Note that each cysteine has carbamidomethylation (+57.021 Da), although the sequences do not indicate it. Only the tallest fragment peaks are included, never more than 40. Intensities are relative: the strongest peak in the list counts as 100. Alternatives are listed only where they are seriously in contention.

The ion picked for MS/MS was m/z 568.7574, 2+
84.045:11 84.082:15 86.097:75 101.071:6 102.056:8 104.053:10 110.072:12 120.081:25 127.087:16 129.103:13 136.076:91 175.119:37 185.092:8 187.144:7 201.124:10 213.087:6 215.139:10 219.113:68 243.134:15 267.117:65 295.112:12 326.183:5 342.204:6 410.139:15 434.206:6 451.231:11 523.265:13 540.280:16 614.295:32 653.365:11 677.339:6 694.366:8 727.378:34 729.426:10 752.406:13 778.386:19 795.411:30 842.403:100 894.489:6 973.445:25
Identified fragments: 175.12 y1 +R | 451.23 y3 +FE | 614.30 y4 +Y | 727.38 y5 +L | 842.40 y6 +D | 973.45 y7 +M | 295.11 b2 +YM | 410.14 b3 +D | 434.21 y3-NH3 | 267.12 a2 | 84.05 E-H2O immonium | 86.10 L/I immonium | 102.06 E immonium | 104.05 M immonium | 120.08 F immonium | 136.08 Y immonium
Leading candidate: YMDLYFER
Posterior probability: 0.99
Mods: none
Chemical formula: C53H73N11O15S
Calculated mass: 1135.5008 Da
Intensity explained: 63%
Taxon: Enterobacter cloacae

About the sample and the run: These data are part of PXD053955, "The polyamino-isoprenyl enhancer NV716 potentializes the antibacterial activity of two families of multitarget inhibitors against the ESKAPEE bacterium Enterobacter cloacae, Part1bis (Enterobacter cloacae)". The origin of the sample is Enterobacter cloacae. Recorded for this sample: strain: ATCC 23355; material: cell lysate; extract: streptavidin enrichment of click-labelled proteins. Digestion was done with trypsin. Recorded on Q Exactive Plus. Processing: isotope clusters collapsed and converted to charge 1; other peaks left as measured.